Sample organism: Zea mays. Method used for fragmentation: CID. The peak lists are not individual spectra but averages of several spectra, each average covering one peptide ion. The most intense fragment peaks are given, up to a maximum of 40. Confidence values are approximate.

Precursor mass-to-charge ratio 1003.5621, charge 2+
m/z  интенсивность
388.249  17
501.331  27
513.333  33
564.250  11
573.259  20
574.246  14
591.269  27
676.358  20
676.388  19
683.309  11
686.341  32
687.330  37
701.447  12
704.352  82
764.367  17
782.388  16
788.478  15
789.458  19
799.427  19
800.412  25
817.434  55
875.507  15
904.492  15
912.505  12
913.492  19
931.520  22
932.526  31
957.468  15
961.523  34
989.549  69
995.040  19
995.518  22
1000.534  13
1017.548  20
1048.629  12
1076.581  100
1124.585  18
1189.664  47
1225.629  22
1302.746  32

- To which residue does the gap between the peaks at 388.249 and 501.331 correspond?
  The separation is 113.082, consistent with leucine or isoleucine (L/I) at residue mass 113.084.

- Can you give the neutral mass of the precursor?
  Neutral mass = 2 × (m/z − 1.00728) = 2005.110 Da.

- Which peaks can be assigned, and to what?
  y3 388.249, y4 501.331, y6 701.447, y7 788.478, y8 875.507, y9 932.526, y10 989.549, y11 1076.581, y12 1189.664, y13 1302.746, b5 591.269, b6 704.352, b7 817.434, b9 1017.548, b5-H2O 573.259, b5-NH3 574.246, b6-H2O 686.341, b6-NH3 687.330, b7-H2O 799.427, b7-NH3 800.412, b8-H2O 912.505, b8-NH3 913.492, a6 676.358, precursor-NH3++ 995.040

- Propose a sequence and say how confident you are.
  #1 ELFSNILLSGGSSSILQLK [very high, 99%]

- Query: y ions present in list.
  y3, y4, y6, y7, y8, y9, y10, y11, y12 and y13.

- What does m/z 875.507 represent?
  The signal at m/z 875.507 corresponds to y8, namely the last 8 residues (SSSILQLK), charge 1+.

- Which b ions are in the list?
  b5, b6, b7 and b9.